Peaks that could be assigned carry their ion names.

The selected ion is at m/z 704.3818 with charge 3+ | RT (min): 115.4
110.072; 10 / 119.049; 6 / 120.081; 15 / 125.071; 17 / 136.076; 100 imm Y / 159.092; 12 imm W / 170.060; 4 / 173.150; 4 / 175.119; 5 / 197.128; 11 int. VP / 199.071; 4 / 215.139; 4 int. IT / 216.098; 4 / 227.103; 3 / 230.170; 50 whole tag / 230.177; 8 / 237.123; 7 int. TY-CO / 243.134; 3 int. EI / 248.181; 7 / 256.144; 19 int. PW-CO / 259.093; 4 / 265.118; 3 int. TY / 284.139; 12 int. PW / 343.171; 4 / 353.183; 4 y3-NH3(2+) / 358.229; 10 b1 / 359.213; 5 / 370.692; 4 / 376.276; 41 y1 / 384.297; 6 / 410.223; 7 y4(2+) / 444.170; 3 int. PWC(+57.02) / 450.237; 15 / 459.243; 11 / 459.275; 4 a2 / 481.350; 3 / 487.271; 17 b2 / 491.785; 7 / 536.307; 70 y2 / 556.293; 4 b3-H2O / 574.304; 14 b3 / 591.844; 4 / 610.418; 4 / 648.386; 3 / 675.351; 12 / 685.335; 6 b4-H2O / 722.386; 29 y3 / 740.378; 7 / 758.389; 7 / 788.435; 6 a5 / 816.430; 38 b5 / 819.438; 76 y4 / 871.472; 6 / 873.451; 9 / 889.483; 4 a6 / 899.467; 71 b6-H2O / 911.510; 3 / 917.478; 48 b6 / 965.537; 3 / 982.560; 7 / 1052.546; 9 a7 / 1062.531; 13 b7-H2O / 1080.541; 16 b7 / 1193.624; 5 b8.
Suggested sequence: (+229.16)-QESEITYLVPWC(+57.02)K(+229.16)
Estimated probability: 99%
Alternatives: n/a
Modified residues: a TMT 6/10/11-plex tag on the N-terminus, carbamidomethylation on C12 and a TMT 6/10/11-plex tag on K13
Calculated monoisotopic mass: 2110.1175 Da
Explained intensity: 77%
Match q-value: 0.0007
Protein: Protein NipSnap homolog 3A (NIPSNAP3A, Q9UFN0)
Protein positions: 124-136
Taxon: Homo sapiens
Measured neutral mass: 2110.124 Da

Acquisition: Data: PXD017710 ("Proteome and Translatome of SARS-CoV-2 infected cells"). The sample was prepared from Homo sapiens. The protein sample was treated with trypsin for digestion. Data were collected with HCD fragmentation on Q Exactive HF.